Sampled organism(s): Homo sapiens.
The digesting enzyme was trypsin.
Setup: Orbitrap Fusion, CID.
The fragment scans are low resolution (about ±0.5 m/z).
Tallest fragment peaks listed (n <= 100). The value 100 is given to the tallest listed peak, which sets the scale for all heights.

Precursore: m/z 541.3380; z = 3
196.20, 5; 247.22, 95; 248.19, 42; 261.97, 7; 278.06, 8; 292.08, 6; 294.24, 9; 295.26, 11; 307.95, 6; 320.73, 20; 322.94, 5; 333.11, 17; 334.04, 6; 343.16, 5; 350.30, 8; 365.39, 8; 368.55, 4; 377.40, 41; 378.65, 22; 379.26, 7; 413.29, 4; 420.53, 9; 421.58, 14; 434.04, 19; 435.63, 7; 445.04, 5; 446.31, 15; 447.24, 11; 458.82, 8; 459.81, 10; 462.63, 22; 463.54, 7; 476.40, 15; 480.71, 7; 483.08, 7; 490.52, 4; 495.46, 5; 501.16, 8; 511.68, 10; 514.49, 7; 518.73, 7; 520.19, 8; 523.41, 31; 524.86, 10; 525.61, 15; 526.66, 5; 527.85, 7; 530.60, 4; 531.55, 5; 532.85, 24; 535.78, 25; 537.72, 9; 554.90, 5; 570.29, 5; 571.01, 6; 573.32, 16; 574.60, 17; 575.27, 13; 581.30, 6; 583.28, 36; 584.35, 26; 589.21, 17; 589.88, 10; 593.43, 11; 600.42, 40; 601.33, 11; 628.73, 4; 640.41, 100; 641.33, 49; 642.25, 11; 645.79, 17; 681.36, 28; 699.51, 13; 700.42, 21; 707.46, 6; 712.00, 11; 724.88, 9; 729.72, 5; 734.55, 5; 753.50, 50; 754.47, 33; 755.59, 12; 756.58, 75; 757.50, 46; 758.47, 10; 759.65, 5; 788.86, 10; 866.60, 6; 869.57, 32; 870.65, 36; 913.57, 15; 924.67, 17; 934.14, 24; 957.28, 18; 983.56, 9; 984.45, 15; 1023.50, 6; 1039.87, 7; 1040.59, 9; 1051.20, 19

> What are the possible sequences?
(tmt)-IASVVGILGHLASR, 0.99

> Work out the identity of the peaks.
333.11 y3 +ASR, 446.31 y4 +L, 583.28 y5 +H, 640.41 y6 +G, 320.73 y6++, 753.50 y7 +L, 377.40 y7++, 866.60 y8 +I, 434.04 y8++, 462.63 y9++ +G, 600.42 b4, 699.51 b5 +V, 756.58 b6 +G, 869.57 b7 +I, 589.21 b10++ +LGH, 645.79 b11++ +L, 601.33 b4 M+1, 641.33 y6 M+1, 757.50 b6 M+1

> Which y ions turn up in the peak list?
y3, y4, y5, y6, y7, y8 and y9.

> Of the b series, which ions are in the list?
b4, b5, b6, b7, b10 and b11.

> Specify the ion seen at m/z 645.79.
You are looking at b11++ at m/z 645.79, which corresponds to the first 11 residues (IASVVGILGHL), charge 2+.

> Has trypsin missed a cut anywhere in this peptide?
Missed sites: 0.